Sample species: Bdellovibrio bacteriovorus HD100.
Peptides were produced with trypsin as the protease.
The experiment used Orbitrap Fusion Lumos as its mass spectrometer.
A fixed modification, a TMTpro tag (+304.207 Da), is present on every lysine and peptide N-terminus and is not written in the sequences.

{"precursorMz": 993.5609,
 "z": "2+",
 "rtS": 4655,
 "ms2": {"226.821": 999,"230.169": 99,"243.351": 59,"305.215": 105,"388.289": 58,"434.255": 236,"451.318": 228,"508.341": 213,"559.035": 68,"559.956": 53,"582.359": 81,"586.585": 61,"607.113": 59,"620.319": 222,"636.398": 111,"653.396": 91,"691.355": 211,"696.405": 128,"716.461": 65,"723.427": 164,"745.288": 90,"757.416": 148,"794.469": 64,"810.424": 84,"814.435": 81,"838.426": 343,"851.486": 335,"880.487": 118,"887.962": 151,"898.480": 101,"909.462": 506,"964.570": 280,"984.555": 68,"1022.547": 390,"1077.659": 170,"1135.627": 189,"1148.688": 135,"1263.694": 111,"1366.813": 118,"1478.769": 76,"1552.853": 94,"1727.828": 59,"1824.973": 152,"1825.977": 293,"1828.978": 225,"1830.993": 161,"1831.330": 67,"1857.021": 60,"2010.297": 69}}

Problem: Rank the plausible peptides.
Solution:
- EGEAFAILGASGAGK (0.99)

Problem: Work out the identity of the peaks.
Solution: 305.215 (tag ion), 434.255 (b1+), 451.318 (y1+), 508.341 (y2+), 620.319 (b3+), 636.398 (y4+), 691.355 (b4+), 723.427 (y5+), 794.469 (y6+), 810.424 (a5+), 838.426 (b5+), 851.486 (y7+), 909.462 (b6+), 964.570 (y8+), 984.555 (parent-H2O++), 1022.547 (b7+), 1077.659 (y9+), 1135.627 (b8+), 1148.688 (y10+), 1263.694 (b10+), 1366.813 (y12+), 1478.769 (b13+), 1552.853 (y14+)

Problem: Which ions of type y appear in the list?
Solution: y1, y2, y4, y5, y6, y7, y8, y9, y10, y12 and y14.

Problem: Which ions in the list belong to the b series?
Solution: b1, b3, b4, b5, b6, b7, b8, b10 and b13.

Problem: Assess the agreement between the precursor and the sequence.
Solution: Calculated m/z 993.5612 implies an error of -0.3 ppm.